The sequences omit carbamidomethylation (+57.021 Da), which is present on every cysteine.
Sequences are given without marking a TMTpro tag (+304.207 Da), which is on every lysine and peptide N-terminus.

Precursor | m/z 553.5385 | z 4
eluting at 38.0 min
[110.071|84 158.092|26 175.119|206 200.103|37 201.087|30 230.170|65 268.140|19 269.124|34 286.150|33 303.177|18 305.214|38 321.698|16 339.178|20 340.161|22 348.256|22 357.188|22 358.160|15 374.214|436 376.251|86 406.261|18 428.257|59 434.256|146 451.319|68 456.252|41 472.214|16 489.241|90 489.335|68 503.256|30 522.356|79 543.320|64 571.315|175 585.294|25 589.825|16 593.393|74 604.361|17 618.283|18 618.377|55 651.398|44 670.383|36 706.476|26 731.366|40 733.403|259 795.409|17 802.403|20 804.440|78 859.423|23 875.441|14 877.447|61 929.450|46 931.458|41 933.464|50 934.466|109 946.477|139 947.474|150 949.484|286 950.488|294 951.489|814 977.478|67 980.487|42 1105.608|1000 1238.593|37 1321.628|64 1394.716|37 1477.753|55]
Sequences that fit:
- EHVM(ox)SEIDNNKDR, probability 90%
Mods: oxidation on M4 | Molecular formula: C79[13C]14H153N23[15N]4O32S | Mass error: +0.1 ppm | Bond coverage: 6 of 12 | Protein match: Nucleobindin-2 (Nucb2, P81117) | Organism: Mus musculus | Neutral mass: 2210.125 Da
Labelled peaks:
[110.071|84(Imm-H) 158.092|26(y(1)-17) 175.119|206(y(1)) 200.103|37(unknown) 201.087|30(unknown) 230.170|65(unknown) 268.140|19(unknown) 269.124|34(unknown) 286.150|33(unknown) 303.177|18(unknown) 305.214|38(tag ion) 321.698|16(unknown) 339.178|20(unknown) 340.161|22(unknown) 348.256|22(unknown) 357.188|22(unknown) 358.160|15(unknown) 374.214|436(unknown) 376.251|86(unknown) 406.261|18(a(1)) 428.257|59(unknown) 434.256|146(b(1)) 451.319|68(unknown) 456.252|41(unknown) 472.214|16(unknown) 489.241|90(unknown) 489.335|68(unknown) 503.256|30(unknown) 522.356|79(unknown) 543.320|64(a(2)) 571.315|175(b(2)) 585.294|25(unknown) 589.825|16(y(7)(2+)) 593.393|74(unknown) 604.361|17(unknown) 618.283|18(unknown) 618.377|55(unknown) 651.398|44(unknown) 670.383|36(b(3)) 706.476|26(unknown) 731.366|40(unknown) 733.403|259(unknown) 795.409|17(unknown) 802.403|20(unknown) 804.440|78(unknown) 859.423|23(unknown) 875.441|14(unknown) 877.447|61(unknown) 929.450|46(unknown) 931.458|41(unknown) 933.464|50(unknown) 934.466|109(unknown) 946.477|139(unknown) 947.474|150(unknown) 949.484|286(unknown) 950.488|294(unknown) 951.489|814(unknown) 977.478|67(unknown) 980.487|42(unknown) 1105.608|1000(unknown) 1238.593|37(unknown) 1321.628|64(unknown) 1394.716|37(y(9)) 1477.753|55(y(10)-64)]

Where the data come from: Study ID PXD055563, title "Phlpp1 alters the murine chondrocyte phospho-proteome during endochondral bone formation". Sample origin: Mus musculus. The sample: material: chondrocytes; extract: total protein (unenriched); fraction: 03. The peptides result from digestion with trypsin. Source instrument: Orbitrap Fusion Lumos.